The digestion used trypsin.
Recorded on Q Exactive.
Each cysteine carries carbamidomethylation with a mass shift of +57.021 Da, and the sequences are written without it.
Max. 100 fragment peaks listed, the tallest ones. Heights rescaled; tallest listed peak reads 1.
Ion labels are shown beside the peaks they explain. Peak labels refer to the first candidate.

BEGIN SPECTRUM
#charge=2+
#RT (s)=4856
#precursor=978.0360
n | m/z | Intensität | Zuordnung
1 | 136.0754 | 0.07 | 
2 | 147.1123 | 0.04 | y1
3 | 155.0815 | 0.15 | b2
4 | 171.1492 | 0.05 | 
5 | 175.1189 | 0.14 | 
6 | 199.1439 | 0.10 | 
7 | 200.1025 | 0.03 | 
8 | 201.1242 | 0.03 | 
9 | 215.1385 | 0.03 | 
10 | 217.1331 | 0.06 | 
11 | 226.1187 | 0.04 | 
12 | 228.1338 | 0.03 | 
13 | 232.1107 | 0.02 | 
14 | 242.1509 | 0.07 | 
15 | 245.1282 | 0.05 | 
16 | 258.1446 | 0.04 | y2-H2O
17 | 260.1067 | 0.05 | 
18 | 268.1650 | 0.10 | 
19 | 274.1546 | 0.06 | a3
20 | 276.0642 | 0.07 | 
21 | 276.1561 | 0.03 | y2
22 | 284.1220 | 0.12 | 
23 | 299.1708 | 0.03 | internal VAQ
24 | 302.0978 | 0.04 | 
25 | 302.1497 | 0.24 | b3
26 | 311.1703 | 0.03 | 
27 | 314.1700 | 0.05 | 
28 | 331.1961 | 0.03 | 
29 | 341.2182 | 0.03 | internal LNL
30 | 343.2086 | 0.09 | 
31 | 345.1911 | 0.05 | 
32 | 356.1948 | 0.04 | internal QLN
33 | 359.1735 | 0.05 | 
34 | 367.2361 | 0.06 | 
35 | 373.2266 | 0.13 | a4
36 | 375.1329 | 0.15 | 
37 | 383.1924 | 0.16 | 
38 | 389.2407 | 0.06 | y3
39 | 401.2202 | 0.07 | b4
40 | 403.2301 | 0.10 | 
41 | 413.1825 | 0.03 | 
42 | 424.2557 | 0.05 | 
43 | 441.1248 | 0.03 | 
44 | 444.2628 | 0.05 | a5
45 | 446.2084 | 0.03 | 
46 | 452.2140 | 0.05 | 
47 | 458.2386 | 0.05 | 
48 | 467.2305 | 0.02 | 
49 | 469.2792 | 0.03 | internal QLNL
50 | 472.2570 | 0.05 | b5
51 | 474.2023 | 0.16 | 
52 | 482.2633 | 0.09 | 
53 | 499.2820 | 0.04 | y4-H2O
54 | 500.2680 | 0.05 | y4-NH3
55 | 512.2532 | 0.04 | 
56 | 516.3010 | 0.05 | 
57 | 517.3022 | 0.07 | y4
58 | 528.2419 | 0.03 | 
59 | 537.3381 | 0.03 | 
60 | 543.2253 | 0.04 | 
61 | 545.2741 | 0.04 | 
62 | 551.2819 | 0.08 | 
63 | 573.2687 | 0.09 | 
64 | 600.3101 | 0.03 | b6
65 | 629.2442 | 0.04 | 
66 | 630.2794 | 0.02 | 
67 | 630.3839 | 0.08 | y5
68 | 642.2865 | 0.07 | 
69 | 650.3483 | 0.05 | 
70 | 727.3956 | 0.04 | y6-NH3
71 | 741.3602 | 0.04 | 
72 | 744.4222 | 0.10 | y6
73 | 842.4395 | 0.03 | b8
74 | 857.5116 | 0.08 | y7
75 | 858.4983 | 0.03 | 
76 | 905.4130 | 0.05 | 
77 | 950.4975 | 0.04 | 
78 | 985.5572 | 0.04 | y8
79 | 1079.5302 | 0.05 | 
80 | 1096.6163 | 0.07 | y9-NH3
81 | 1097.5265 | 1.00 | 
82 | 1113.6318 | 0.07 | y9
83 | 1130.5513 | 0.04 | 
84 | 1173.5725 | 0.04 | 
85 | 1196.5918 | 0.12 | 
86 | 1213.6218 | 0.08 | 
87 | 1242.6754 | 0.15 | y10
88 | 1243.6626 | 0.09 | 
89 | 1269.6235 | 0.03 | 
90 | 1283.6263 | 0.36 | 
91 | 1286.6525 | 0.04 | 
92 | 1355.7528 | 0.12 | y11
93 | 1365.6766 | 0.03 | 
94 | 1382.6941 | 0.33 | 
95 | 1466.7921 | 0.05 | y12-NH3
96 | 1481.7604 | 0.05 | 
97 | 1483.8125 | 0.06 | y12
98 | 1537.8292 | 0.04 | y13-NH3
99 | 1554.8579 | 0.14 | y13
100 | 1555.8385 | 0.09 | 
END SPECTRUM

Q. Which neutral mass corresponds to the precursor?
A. 1954.057 Da, calculated as (m/z − 1.00728) × 2.

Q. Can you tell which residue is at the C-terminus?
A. K = lysine.

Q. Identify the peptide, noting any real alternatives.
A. GPFVAQLEQQLNLQLEK (near certain, 99%)

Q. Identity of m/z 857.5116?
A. m/z 857.5116 is identified as y7, representing the last 7 residues (LNLQLEK), charge 1+.

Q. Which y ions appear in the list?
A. y1, y2, y3, y4, y5, y6, y7, y8, y9, y10, y11, y12 and y13.

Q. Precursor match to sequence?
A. The computed m/z is 978.0335; the error is therefore +2.6 ppm.

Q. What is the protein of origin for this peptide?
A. ADF-H domain-containing protein (DPMN_129831, A0A9D4K0W8), residues 179 to 195.